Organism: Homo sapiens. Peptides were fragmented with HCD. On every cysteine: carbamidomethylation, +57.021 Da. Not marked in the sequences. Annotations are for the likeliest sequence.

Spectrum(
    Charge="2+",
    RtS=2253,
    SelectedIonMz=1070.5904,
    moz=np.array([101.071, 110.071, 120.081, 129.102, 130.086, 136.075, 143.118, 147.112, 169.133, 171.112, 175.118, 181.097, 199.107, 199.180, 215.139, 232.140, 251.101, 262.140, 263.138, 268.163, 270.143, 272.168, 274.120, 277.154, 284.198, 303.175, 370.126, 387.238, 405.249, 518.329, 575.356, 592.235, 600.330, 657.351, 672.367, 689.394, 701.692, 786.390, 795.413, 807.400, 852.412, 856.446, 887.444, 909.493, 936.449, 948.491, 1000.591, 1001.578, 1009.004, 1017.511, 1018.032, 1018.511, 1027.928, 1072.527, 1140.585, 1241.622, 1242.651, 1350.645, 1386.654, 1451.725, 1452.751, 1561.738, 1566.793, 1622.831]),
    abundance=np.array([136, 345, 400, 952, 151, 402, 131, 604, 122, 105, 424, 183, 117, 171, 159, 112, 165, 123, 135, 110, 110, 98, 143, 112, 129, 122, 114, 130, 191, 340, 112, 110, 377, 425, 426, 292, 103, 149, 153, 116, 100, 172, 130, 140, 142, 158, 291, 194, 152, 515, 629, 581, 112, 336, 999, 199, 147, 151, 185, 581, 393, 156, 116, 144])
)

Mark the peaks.
y1 +K 147.112
y2 +D 262.140
y5 +PQI 600.330
y6 +G 657.351
y7 +Q(+0.98) 786.390
y8 +T 887.444
y11 +PGV 1140.585
y12 +T 1241.622
y16 1622.831
b3 +KYI 405.249
b4 +L 518.329
b5 +G 575.356
b6 +N 689.394
b9 +PLT 1000.591
y1-H2O 129.102
y1-NH3 130.086
b3-H2O 387.238
b6-NH3 672.367
int ILG 284.198
imm Q 101.071
imm Y 136.075

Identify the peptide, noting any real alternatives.
KYILGNPLTPGVTQ(+0.98)GPQIDK (near certain)

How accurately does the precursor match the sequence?
The m/z should be 1070.5861 in theory, so the error is +4.1 ppm.

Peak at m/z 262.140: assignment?
m/z 262.140: y2, the last 2 residues (DK), charge 1+.

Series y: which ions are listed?
y1, y2, y5, y6, y7, y8, y11, y12 and y16.